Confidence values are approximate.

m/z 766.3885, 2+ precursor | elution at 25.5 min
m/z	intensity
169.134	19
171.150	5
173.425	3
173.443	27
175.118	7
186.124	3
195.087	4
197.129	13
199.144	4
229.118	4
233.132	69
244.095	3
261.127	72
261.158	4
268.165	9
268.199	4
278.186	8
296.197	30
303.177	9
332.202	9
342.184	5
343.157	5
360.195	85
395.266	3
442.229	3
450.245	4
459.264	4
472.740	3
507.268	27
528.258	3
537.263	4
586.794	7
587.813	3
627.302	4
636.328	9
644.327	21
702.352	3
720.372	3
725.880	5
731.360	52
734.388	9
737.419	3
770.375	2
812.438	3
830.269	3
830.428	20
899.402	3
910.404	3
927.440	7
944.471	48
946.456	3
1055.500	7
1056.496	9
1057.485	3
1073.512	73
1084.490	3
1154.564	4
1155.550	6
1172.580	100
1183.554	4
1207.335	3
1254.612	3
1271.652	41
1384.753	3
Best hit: M(ox)LVVENVSHGFGAR
ID confidence: 0.99
Runners-up: nothing close
PTMs: oxidation on M1
Molecular formula: C66H106N20O20S
Mass error: +0.8 ppm
Bond coverage: 11 of 13
Organism: Clostridioides difficile
Identified fragments: 171.150 [int. VV-CO], 175.118 [y1], 195.087 [int. HG], 197.129 [b2-CH4SO], 199.144 [int. VV], 229.118 [int. VE], 233.132 [a2], 244.095 [int. EN], 261.127 [b2], 296.197 [b3-CH4SO], 303.177 [y3], 332.202 [a3], 342.184 [b3-H2O], 360.195 [b3], 395.266 [b4-CH4SO], 442.229 [int. VVEN], 450.245 [y4], 459.264 [b4], 472.740 [y9^2+], 507.268 [y5], 528.258 [y10-H2O^2+], 537.263 [y10^2+], 586.794 [y11^2+], 627.302 [y6-NH3], 636.328 [y12^2+], 644.327 [y6], 702.352 [b6], 731.360 [y7], 734.388 [precursor-CH4SO^2+], 737.419 [b7-CH4SO], 830.428 [y8], 927.440 [y9-NH3], 944.471 [y9], 1055.500 [y10-H2O], 1056.496 [y10-NH3], 1073.512 [y10], 1154.564 [y11-H2O], 1155.550 [y11-NH3], 1172.580 [y11], 1254.612 [y12-NH3], 1271.652 [y12]

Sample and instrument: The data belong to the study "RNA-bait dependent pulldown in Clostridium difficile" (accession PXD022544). Taxonomy: Clostridioides difficile 630. The sample: strain: 630; material: cell lysate; extract: RNA-bait pull-down eluate (streptavidin beads). The peptides result from digestion with trypsin. Mass spectrometer Orbitrap Fusion, fragmentation HCD.